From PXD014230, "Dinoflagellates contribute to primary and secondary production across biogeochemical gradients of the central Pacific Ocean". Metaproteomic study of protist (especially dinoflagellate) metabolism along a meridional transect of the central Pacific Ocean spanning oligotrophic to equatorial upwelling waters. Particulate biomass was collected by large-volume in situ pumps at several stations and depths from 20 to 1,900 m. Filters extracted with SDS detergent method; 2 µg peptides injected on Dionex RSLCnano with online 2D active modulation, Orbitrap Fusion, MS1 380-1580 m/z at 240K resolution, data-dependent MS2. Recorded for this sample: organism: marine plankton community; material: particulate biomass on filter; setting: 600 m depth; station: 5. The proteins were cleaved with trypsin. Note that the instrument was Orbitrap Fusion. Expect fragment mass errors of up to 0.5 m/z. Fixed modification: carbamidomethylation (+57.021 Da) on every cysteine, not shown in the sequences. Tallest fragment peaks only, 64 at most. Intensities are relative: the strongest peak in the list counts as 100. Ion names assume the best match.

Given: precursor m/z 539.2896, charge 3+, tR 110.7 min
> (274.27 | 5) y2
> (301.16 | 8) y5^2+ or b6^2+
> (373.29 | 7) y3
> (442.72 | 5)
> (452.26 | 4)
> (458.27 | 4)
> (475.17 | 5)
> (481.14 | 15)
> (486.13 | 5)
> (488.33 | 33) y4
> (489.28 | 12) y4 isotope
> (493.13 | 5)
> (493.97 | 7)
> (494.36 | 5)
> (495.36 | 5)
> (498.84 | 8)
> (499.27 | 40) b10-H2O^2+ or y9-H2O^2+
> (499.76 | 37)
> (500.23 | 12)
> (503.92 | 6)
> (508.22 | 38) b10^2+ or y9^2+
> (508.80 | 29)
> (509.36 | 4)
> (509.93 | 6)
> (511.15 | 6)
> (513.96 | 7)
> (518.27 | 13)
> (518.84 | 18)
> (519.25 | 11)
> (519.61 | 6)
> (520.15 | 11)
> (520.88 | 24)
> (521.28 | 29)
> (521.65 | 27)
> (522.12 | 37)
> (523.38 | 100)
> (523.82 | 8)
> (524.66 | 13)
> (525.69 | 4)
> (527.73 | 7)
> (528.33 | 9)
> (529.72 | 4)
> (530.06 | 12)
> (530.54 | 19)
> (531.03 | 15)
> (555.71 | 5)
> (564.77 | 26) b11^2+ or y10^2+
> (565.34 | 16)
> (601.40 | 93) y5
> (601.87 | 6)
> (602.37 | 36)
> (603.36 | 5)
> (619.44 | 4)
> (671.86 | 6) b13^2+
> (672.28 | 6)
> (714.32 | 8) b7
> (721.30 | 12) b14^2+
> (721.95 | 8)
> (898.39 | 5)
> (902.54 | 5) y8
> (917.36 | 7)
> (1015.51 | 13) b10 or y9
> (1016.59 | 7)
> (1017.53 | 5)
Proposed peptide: TEGAELIDSVLDVVR - moderate